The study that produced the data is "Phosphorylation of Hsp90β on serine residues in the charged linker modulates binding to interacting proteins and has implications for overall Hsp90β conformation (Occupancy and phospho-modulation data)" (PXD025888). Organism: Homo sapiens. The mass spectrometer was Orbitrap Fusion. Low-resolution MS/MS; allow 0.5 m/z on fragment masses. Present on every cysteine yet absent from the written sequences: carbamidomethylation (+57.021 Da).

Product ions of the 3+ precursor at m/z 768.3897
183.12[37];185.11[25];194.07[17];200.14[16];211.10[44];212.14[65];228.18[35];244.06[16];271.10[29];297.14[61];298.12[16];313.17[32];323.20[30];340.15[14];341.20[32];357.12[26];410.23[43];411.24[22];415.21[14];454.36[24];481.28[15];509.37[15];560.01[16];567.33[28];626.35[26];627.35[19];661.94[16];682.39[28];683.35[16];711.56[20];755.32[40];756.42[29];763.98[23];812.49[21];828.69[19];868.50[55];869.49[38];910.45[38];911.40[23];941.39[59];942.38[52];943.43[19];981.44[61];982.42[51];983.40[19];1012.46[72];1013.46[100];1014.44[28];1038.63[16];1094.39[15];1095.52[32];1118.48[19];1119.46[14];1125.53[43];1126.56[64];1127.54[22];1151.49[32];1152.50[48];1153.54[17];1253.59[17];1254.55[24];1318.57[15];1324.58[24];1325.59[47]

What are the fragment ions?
{"194.07": "y_2-H2O", "200.14": "a_2", "211.10": "b_2-NH3", "212.14": "y_2", "228.18": "b_2", "323.20": "y_3-H2O", "340.15": "b_3-NH3", "341.20": "y_3", "357.12": "b_3", "454.36": "y_4", "560.01": "y_9 2+", "567.33": "y_5", "661.94": "b_11 2+", "682.39": "y_6", "683.35": "y_6 isotope", "763.98": "y_13 2+", "828.69": "y_14 2+", "868.50": "y_7", "869.49": "y_7 isotope", "910.45": "y_15 2+", "981.44": "y_8", "1038.63": "y_17 2+", "1095.52": "y_18 2+", "1118.48": "y_9", "1119.46": "y_9 isotope"}

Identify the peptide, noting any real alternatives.
LNEQYEHASIHLWDLLEGK(+8.01)
Probability correct: 99%

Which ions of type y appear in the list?
y2, y3, y4, y5, y6, y7, y8, y9, y13, y14, y15, y17 and y18.

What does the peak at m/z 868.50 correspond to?
Identity of m/z 868.50: y_7 - the last 7 residues (WDLLEGK), charge 1+.

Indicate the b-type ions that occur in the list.
b2, b3 and b11.

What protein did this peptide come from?
Caprin-1 (CAPRIN1, Q14444), residues 203 to 221.